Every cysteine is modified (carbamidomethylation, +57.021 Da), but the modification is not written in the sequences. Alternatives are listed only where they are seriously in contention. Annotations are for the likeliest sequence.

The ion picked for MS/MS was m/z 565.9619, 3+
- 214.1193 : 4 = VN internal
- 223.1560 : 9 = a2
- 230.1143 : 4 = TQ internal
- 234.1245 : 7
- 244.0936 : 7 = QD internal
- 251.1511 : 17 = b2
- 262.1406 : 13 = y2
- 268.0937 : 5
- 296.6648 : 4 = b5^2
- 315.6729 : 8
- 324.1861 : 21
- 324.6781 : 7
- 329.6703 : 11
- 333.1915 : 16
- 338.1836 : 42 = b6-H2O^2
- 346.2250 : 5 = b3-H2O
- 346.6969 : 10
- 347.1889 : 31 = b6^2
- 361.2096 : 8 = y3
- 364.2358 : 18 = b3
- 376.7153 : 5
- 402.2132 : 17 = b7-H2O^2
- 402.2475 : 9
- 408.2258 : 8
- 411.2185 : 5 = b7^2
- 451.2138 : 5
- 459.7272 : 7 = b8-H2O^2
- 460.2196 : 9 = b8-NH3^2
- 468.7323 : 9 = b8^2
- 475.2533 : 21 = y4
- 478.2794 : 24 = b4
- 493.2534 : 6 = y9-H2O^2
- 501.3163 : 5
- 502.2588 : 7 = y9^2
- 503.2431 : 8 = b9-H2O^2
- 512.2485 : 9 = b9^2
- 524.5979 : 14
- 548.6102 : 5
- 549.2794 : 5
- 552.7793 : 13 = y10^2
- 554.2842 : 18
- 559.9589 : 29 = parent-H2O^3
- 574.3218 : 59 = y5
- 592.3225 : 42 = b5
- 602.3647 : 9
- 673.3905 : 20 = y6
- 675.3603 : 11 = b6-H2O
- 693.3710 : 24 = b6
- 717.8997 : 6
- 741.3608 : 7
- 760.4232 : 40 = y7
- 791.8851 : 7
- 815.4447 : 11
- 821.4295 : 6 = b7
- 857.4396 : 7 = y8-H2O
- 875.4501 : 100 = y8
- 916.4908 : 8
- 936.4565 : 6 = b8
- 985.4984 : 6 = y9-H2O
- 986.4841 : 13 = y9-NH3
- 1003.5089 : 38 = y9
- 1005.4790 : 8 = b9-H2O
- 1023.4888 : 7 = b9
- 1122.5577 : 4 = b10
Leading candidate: HIINNTQDSVVNVDK
Est. probability: 99%
Modified residues: none
Elemental formula: C71H118N22O26
Precursor neutral mass: 1694.864 Da
Stretches of unproven order: H1-I2, D14-K15

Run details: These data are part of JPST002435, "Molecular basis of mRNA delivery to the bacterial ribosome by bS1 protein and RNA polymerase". Taxon: Escherichia coli. Sample conditions: fraction: peptide SEC fraction 11. Cleaved with trypsin. Fragmentation by HCD; spectra measured on Orbitrap Fusion Lumos.